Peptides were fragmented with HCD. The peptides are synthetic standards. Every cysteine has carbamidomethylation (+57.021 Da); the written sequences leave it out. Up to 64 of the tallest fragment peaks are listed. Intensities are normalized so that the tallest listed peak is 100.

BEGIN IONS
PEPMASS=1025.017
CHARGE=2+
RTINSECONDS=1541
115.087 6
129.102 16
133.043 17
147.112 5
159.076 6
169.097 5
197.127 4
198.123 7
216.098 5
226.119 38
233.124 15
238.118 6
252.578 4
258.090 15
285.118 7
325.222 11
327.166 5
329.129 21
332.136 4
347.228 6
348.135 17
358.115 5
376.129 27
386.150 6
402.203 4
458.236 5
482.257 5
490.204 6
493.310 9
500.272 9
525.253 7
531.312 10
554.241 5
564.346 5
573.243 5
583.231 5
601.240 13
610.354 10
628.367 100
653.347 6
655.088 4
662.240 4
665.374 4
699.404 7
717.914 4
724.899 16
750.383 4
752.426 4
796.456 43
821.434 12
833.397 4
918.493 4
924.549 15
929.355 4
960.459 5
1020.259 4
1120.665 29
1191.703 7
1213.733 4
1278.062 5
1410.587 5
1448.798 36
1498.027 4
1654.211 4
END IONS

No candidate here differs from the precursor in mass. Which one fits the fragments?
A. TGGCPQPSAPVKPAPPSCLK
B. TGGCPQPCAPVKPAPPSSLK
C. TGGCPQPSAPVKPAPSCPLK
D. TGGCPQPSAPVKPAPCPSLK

Option B.

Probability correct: 99%
Annotated peaks:
- y1, 147.112
- y3, 347.228
- y5, 531.312
- y6, 628.367
- y7, 699.404
- y8, 796.456
- y9, 924.549
- y11, 1120.665
- y12, 1191.703
- y14, 1448.798
- y14++, 724.899
- b2, 159.076
- b3, 216.098
- b4, 376.129
- b6, 601.240
- b9, 929.355
- y1-H2O, 129.102
- y6-H2O, 610.354
- b4-H2O, 358.115
- b6-H2O, 583.231
- a4, 348.135
- a6, 573.243
- internal-AP, 169.097
- internal-PV, 197.127
- internal-PQ-CO, 198.123
- internal-PQ, 226.119
- internal-CP, 258.090
- internal-PVK, 325.222
- internal-PCA, 329.129
- internal-CPQ, 386.150
- internal-PPSSL, 482.257
- internal-PVKPA, 493.310
- internal-PQPCA, 554.241
- internal-PCAPVK, 653.347
- immonium C(cam), 133.043